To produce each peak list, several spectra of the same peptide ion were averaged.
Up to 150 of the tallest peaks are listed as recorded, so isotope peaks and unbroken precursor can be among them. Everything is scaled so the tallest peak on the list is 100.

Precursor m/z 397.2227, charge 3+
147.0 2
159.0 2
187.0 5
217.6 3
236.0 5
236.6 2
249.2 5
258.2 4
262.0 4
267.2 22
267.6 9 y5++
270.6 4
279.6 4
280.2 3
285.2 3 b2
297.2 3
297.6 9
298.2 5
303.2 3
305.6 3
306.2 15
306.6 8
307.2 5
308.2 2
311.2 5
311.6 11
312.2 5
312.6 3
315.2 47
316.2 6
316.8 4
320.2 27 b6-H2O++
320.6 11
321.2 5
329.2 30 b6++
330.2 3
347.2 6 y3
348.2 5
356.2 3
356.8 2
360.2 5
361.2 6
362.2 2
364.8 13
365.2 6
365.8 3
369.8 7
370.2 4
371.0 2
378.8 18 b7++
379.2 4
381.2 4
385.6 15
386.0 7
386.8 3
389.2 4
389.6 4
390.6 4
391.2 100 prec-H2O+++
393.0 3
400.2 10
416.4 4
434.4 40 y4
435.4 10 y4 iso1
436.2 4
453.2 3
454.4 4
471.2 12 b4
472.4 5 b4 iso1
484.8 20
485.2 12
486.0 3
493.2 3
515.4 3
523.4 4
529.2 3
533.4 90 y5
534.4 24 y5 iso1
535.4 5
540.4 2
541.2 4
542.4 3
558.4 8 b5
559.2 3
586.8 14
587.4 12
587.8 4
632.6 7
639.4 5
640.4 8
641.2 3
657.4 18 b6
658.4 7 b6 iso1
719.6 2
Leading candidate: QRGESVVSTVK
Assignment confidence: 0.99
Mods: none
Monoisotopic mass: 1188.6463 Da

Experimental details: The origin of the sample is Danio rerio. Spectra were acquired by CID fragmentation. Expect fragment mass errors of up to 0.5 m/z.